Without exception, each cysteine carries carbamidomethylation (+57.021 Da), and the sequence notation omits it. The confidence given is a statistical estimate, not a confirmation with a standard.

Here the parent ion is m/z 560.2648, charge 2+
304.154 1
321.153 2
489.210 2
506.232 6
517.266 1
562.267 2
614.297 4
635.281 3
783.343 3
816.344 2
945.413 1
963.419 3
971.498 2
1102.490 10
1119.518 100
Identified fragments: 614.30 = y4 | 816.34 = y6 +SD | 963.42 = y7 +F | 506.23 = b4 | 635.28 = b5 +E | 945.41 = b7 +FY | 321.15 = y2-17 | 489.21 = b4-17 | 1119.52 = precursor
Best match: RFSDEFYR, probability 99%
Elemental formula: C51H70N14O15
Theoretical neutral mass: 1118.5145 Da
Error: +0.5 ppm
Matched intensity: 87%
Bonds covered: 5 of 7
Observed mass: 1118.515 Da

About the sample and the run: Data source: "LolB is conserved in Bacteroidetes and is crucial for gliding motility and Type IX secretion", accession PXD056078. Biological source: Flavobacterium johnsoniae. Proteolysis: trypsin. The spectra were recorded on timsTOF Pro.